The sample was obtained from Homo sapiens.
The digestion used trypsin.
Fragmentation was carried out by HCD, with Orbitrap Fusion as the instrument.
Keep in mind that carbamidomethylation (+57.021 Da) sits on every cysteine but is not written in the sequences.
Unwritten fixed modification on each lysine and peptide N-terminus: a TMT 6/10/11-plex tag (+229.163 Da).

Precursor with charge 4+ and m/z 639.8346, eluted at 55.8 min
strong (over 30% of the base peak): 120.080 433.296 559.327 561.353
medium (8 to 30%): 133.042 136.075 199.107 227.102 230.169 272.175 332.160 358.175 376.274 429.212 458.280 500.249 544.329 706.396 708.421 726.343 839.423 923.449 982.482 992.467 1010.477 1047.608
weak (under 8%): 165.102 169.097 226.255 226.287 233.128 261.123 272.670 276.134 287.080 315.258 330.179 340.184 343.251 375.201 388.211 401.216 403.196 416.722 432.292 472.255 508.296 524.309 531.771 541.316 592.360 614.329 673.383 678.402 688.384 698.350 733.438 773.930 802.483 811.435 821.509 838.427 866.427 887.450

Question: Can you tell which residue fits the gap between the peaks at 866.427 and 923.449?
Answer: A gap of 57.022 fits glycine (G), residue mass 57.021.

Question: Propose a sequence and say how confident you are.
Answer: LDTFCGSPPYAAPELFQGK (prob. 99%)

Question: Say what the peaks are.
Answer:
120.08: immonium F
133.04: immonium C(cam)
136.08: immonium Y
169.10: internal AP
199.11: internal PE-CO
227.10: internal PE
230.17: whole tag
233.13: internal PY-CO
261.12: internal PY
272.67: y3-NH3++
276.13: internal FQ
315.26: a1
332.16: internal PYA
340.18: internal PEL
343.25: b1
358.18: internal PPY
376.27: y1
403.20: internal PYAA
429.21: internal PPYA
433.30: y2
458.28: b2
500.25: internal PPYAA
524.31: y7++
541.32: b3-H2O
544.33: y3-NH3
559.33: b3
561.35: y3
678.40: a4
688.38: b4-H2O
706.40: b4
708.42: y4
773.93: y12++
821.51: y5
838.43: a5
866.43: b5
923.45: b6
982.48: a7
992.47: b7-H2O
1010.48: b7
1047.61: y7

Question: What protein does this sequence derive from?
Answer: Serine/threonine-protein kinase MARK1 (MARK1, Q9P0L2), residues 213 to 231; it is shared, with other genes numbering 3.

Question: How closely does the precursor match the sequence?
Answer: The error is -1.7 ppm, given a calculated m/z of 639.8357.

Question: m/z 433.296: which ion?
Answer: Assignment for m/z 433.296: y2, i.e. the last 2 residues (GK), charge 1+.